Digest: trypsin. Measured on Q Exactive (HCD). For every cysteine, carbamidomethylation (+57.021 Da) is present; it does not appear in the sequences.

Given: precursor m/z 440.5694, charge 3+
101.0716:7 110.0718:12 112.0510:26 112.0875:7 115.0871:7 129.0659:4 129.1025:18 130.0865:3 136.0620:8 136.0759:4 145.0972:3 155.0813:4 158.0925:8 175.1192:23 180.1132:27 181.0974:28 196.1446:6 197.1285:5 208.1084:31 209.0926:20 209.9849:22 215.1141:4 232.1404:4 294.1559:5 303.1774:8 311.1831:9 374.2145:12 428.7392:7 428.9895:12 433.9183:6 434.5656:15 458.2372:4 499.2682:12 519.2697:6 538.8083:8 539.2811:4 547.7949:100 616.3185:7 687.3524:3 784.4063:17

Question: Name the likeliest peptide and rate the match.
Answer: QPPGRPAGGGAAAGR (near certain, 99%)

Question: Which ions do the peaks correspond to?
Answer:
175.1192: y1
232.1404: y2
303.1774: y3
374.2145: y4
616.3185: y8
687.3524: y9
784.4063: y10
499.2682: y12(2+)
547.7949: y13(2+)
158.0925: y1-NH3
215.1141: y2-NH3
539.2811: y13-NH3(2+)
208.1084: b2-H2O
209.0926: b2-NH3
519.2697: b5-NH3
101.0716: a1
434.5656: prec-H2O(3+)
129.0659: AG internal
155.0813: PG internal
311.1831: PGR internal
112.0875: immonium R-NH3

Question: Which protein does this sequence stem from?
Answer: AAA+ ATPase domain-containing protein (BOX15_Mlig027903g2, A0A267DSJ2), residues 139 to 153 (other genes whose proteins hold it: 1).

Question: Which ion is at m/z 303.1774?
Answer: The ion at m/z 303.1774 is y3, corresponding to the last 3 residues (AGR), charge 1+.